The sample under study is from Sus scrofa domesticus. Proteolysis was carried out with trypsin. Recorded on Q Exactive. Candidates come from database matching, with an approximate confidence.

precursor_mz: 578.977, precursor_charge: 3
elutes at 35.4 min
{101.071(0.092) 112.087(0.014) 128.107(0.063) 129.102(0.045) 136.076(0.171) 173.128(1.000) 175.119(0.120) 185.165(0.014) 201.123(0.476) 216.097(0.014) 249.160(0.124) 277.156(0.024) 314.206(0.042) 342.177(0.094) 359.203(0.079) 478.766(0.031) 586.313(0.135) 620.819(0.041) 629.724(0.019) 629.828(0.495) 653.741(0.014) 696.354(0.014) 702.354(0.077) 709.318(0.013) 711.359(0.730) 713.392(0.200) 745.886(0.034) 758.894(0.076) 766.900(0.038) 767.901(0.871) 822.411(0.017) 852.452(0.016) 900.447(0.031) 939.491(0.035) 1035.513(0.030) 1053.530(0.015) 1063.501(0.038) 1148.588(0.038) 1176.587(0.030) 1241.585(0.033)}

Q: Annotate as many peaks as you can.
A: imm(R-NH3) at 112.087, imm(Y) at 136.076, a2+ at 173.128, y1+ at 175.119, b2+ at 201.123, int(TN) at 216.097, int(IY-CO) at 249.160, int(IY) at 277.156, b3+ at 314.206, y3-NH3+ at 342.177, y3+ at 359.203, y9++ at 478.766, y11++ at 586.313, y12-H2O++ at 620.819, y12++ at 629.828, y13-H2O++ at 702.354, y13++ at 711.359, y7+ at 713.392, y14-H2O++ at 758.894, y14++ at 767.901, y9-NH3+ at 939.491

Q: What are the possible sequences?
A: TVIYSTNSRPTGVPSR (confidence 99%)